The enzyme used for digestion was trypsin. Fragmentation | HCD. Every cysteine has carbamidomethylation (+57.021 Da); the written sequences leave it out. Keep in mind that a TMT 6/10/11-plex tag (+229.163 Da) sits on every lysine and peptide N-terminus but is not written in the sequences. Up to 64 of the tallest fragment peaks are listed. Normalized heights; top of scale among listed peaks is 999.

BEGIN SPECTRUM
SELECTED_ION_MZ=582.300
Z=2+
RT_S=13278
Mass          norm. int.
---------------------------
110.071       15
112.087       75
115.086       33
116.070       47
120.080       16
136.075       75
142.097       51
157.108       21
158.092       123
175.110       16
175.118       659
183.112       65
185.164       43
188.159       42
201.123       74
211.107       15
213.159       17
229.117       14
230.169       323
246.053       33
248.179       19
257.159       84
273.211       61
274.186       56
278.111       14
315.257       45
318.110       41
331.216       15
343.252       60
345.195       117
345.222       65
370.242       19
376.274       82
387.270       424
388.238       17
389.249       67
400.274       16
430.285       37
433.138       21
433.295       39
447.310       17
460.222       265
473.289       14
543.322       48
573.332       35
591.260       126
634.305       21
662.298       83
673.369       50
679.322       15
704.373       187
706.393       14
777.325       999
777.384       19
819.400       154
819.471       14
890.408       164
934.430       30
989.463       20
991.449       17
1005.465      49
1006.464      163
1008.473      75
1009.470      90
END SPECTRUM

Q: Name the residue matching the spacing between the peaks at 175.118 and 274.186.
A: That is a gap of 99.068, so it matches valine (V) (residue mass 99.068).

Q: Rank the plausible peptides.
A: DDMADIVR - 0.99

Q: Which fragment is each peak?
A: R-NH3 immonium 112.087, y(1)-H2O 157.108, y(1)-NH3 158.092, y(1) 175.118, internal IV-CO 185.164, internal DI-CO 201.123, internal IV 213.159, internal DI 229.117, tag ion 230.169, y(2)-NH3 257.159, y(2) 274.186, internal DMA 318.110, b(1) 345.195, y(3)-NH3 370.242, y(3) 387.270, internal DMAD 433.138, b(2) 460.222, y(5) 573.332, b(3) 591.260, a(4) 634.305, b(4) 662.298, y(6) 704.373, b(5) 777.325, y(7) 819.400, b(6) 890.408

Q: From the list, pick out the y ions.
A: y1, y2, y3, y5, y6 and y7.

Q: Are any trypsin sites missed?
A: No missed cleavages.

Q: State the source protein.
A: Cyclic nucleotide-binding domain-containing protein (CHLRE_07g354650v5, A0A2K3DLJ1), residues 337 to 344.